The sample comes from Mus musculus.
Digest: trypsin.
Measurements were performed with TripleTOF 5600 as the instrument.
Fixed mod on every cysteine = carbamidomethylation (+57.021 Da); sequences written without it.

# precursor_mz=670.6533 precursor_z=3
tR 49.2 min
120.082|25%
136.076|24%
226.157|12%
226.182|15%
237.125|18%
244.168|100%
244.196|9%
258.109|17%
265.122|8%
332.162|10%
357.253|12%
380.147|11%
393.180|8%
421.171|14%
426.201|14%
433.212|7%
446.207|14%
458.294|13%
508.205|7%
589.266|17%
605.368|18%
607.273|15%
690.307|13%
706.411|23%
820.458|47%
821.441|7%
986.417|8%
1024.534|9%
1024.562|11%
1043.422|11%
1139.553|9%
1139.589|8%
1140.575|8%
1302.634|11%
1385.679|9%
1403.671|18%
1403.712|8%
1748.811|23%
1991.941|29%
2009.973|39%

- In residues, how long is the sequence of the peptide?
  18 residues in total.

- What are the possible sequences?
  #1 AGEYSVTYDGFNTFTIPK, probability 99%

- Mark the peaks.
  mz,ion
244.17,y2
820.46,y7
120.08,imm F
136.08,imm Y
1748.81,b16-H2O
706.41,y6
1403.67,y12
605.37,y5
258.11,b3
589.27,b6-H2O
607.27,b6
421.17,b4
458.29,y4
690.31,b7-H2O
357.25,y3
226.16,y2-H2O
380.15,internal EYS
1302.63,y11
1043.42,b10
1385.68,y12-H2O
1024.53,y9
1139.59,y10
986.42,b9
393.18,a4
508.21,b5